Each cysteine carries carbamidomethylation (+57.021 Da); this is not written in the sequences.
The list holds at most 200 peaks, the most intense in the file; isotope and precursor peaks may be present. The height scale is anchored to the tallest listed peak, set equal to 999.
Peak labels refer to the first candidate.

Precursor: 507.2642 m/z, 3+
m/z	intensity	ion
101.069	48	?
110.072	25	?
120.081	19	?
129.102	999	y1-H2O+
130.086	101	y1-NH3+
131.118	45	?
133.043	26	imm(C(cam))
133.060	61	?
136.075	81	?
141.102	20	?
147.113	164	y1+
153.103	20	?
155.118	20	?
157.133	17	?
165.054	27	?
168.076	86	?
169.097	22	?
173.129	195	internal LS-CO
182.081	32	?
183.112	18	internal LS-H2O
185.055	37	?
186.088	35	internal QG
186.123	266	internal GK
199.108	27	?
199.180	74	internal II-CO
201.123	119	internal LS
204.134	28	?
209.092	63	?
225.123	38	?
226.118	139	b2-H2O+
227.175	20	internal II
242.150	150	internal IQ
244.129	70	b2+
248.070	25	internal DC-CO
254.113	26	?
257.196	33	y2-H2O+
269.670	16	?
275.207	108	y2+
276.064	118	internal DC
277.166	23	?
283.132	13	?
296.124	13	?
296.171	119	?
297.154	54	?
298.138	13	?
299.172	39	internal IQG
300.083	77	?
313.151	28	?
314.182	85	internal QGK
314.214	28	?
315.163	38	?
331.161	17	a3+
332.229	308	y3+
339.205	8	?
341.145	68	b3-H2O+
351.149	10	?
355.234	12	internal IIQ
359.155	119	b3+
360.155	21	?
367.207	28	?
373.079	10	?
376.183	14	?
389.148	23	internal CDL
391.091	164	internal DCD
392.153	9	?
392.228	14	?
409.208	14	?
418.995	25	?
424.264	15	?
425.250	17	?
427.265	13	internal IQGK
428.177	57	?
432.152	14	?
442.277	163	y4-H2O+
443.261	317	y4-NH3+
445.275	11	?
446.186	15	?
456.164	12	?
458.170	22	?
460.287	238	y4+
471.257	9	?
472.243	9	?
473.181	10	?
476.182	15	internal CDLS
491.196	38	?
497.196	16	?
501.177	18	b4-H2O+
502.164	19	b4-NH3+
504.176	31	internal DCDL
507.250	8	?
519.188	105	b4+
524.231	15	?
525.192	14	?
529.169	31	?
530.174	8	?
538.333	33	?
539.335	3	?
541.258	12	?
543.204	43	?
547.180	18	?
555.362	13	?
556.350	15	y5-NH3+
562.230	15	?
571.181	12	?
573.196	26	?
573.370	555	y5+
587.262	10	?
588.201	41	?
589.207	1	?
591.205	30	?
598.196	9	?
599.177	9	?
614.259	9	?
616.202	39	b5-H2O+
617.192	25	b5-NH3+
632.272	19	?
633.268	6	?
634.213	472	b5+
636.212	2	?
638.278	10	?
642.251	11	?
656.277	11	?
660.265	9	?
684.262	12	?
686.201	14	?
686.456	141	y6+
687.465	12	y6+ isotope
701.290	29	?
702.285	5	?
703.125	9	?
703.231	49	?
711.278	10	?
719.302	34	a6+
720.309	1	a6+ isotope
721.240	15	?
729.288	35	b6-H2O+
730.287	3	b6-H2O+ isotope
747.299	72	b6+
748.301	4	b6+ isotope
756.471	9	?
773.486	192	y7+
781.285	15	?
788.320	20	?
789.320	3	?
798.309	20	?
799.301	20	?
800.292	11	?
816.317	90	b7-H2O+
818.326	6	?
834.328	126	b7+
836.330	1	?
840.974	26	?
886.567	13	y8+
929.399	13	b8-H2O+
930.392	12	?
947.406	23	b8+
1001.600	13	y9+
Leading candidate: DKDCDLSIIQGKK
Certainty: 99%
Next best: none in contention
Elemental formula: C63H110N18O23S
Precursor mass error: -0.3 ppm
Matched intensity: 73%
Bonds covered: 11 of 12
Cleavage: one end was not made by the enzyme

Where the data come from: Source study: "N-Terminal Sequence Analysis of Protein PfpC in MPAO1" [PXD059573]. Organism of origin: Pseudomonas aeruginosa PAO1. A Coomassie-stained gel band of the protein PfpC from Pseudomonas aeruginosa MPAO1 was digested in-gel and analysed by LC-MS/MS. The aim was to map its N-terminal sequence and detect its degradation. Recorded for this sample: strain: MPAO1; extract: in-gel protease digest. Cleaved with chymotrypsin. Measured on Q Exactive HF.